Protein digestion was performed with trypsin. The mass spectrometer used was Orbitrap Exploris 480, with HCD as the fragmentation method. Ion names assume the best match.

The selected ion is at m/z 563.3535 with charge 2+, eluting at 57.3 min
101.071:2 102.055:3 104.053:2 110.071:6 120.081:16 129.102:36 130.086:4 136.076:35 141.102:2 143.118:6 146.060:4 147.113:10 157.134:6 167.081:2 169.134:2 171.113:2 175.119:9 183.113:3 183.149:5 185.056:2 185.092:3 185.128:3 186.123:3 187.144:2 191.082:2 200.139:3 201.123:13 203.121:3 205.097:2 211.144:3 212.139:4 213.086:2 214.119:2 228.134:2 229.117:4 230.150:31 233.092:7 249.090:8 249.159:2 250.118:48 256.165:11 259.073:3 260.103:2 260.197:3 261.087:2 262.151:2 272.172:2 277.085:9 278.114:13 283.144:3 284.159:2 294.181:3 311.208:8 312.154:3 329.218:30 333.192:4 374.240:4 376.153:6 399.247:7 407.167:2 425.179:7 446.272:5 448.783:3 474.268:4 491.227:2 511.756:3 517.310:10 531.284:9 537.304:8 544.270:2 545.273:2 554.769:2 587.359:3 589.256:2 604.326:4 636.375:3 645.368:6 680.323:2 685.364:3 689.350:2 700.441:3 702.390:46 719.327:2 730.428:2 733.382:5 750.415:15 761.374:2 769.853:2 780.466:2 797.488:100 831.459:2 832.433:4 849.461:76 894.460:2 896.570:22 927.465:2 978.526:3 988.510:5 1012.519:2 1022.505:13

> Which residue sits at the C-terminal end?
R = arginine.

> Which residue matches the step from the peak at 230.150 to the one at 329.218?
That is a gap of 99.068, so it matches valine (V) (residue mass 99.068).

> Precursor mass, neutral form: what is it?
By the relation M = (m/z − 1.00728) × 2, M is 1124.692 Da.

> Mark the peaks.
102.055 imm E, 175.119 y_1, 212.139 b_2-H2O, 230.150 b_2, 294.181 y_5(2+), 311.208 b_3-H2O, 329.218 b_3, 399.247 y_7(2+), 448.783 y_8(2+), 474.268 y_4, 587.359 y_5, 700.441 y_6, 780.466 y_7-NH3, 797.488 y_7, 896.570 y_8

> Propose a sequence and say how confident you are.
TKVPLIGIER
Estimated probability: 0.99
Probable co-eluting peptide: M(+15.99)EVNVYNIK, 2+, precursor 563.28. Ions: 147.113 y_1, 260.197 y_2, 277.085 b_2, 374.240 y_3, 376.153 b_3, 537.304 y_4, 636.375 y_5, 750.415 y_6, 978.526 y_8